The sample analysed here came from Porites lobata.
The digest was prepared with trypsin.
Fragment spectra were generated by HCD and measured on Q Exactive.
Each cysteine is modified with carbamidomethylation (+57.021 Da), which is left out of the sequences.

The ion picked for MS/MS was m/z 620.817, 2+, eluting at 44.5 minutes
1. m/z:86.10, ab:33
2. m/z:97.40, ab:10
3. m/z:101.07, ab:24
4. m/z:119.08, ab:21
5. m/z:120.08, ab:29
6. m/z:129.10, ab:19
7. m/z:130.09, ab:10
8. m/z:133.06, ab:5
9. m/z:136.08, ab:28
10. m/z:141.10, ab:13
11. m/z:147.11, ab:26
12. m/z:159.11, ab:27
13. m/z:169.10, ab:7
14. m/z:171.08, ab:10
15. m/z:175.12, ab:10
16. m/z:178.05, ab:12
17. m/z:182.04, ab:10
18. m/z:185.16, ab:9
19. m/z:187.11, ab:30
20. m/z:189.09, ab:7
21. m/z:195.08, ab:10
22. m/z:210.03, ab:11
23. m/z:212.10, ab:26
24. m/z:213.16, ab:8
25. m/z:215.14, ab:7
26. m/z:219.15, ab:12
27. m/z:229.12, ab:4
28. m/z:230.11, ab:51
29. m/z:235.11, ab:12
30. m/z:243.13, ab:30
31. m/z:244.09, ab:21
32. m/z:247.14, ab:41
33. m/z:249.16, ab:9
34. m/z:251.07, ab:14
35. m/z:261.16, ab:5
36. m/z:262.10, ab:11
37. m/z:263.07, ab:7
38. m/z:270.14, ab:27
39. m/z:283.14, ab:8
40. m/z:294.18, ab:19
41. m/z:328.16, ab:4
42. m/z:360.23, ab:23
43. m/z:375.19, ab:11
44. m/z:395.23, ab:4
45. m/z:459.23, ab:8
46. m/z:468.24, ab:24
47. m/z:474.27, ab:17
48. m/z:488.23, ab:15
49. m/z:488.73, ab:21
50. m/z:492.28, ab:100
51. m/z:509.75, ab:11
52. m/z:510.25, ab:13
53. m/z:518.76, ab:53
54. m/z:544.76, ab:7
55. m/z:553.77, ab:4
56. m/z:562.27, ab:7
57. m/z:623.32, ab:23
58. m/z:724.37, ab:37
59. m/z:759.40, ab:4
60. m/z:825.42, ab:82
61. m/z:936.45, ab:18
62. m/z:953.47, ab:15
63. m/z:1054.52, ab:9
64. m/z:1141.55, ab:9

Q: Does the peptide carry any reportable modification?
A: Negative.

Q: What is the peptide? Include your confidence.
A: VSTQTTMPTFK
Estimated probability: 99%
Close rivals: n/a

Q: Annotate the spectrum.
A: y1 (147.11); y2 (294.18); y3 (395.23); y4 (492.28); y5 (623.32); y6 (724.37); y7 (825.42); y8 (953.47); y9 (1054.52); y10 (1141.55); b2 (187.11); y1-H2O (129.10); y1-NH3 (130.09); y4-H2O (474.27); y8-NH3 (936.45); y8-H2O^2+ (468.24); y9-H2O^2+ (518.76); y10-H2O^2+ (562.27); b2-H2O (169.10); b3-H2O (270.14); a2 (159.11); int ST-H2O (171.08); int ST (189.09); int TQ-H2O (212.10); int TQ (230.11); immonium Q (101.07); immonium F (120.08)

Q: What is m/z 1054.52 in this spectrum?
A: The signal at m/z 1054.52 is annotated y9: the last 9 residues (TQTTMPTFK), charge 1+.